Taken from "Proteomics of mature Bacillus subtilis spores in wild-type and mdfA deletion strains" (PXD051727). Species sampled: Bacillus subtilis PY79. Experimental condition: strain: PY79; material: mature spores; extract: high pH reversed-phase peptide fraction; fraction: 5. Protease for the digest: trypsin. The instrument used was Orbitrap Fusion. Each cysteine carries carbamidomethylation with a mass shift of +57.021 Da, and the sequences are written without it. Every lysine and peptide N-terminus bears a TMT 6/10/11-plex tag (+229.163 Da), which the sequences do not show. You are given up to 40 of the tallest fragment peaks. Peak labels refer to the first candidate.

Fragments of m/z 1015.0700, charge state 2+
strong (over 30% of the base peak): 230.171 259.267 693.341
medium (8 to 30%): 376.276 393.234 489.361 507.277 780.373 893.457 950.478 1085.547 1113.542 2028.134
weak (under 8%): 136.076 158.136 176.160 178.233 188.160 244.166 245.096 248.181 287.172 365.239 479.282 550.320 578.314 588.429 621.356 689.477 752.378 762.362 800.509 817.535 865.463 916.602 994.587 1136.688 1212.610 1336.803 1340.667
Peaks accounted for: 376.276 (y(1) +K) | 489.361 (y(2) +L) | 588.429 (y(3) +V) | 689.477 (y(4) +T) | 817.535 (y(5) +Q) | 916.602 (y(6) +V) | 1136.688 (y(8) +GY) | 1336.803 (y(10) +SL) | 393.234 (b(1) +Y) | 507.277 (b(2) +N) | 578.314 (b(3) +A) | 693.341 (b(4) +D) | 780.373 (b(5) +S) | 893.457 (b(6) +L) | 950.478 (b(7) +G) | 1113.542 (b(8) +Y) | 1212.610 (b(9) +V) | 1340.667 (b(10) +Q) | 800.509 (y(5)-NH3) | 762.362 (b(5)-H2O) | 365.239 (a(1)) | 479.282 (a(2)) | 550.320 (a(3)) | 752.378 (a(5)) | 865.463 (a(6)) | 1085.547 (a(8)) | 136.076 (immonium Y) | 230.171 (intact tag)
Match: YNADSLGYVQTVLK
Confidence: very strong, 99%
Calculated mass: 2028.1297 Da | Bond coverage: 13 of 13 | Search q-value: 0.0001 | Order not shown by the fragments: none